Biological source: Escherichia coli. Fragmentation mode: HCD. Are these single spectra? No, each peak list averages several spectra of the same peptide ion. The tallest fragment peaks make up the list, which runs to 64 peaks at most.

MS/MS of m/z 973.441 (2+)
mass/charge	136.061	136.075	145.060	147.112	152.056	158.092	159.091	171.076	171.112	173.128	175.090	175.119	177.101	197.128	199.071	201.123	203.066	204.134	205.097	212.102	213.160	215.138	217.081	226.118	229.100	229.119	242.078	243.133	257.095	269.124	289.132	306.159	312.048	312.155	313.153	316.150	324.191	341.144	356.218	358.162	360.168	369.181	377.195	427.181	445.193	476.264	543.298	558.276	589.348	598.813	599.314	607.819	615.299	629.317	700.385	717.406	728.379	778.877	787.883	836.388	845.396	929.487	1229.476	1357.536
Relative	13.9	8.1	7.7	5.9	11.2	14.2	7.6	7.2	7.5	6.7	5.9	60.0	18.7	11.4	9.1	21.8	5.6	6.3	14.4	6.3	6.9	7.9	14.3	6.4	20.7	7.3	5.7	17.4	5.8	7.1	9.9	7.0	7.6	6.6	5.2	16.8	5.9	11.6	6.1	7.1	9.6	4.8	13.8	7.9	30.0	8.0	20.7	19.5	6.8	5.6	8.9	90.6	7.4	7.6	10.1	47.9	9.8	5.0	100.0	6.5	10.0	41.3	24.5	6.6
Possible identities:
1. C[Pyro-carbamidomethyl]IN[Deamidated]GSTDERPDQLVAMR, 99%
Cleavages seen: 11 of 16
Protein: Zinc transport protein ZntB (zntB, P64423)
Protein positions: 92-108
Organism: Escherichia coli
Identified fragments: 145.060 internal GS, 158.092 y(1)-NH3, 171.112 internal VA, 175.119 y(1), 199.071 internal TD-H2O, 201.123 internal IN[Deamidated]-CO, 213.160 internal LV, 217.081 internal TD, 229.100 a(2), 229.119 internal IN[Deamidated], 257.095 b(2), 289.132 y(2)-NH3, 306.159 y(2), 341.144 internal PDQ, 360.168 y(3)-NH3, 377.195 y(3), 476.264 y(4), 543.298 y(9) 2+, 589.348 y(5), 598.813 y(10)-H2O 2+, 607.819 y(10) 2+, 700.385 y(6)-NH3, 717.406 y(6), 778.877 y(14)-H2O 2+, 787.883 y(14) 2+, 836.388 y(15)-H2O 2+, 845.396 y(15) 2+, 929.487 y(8), 1229.476 b(11), 1357.536 b(12)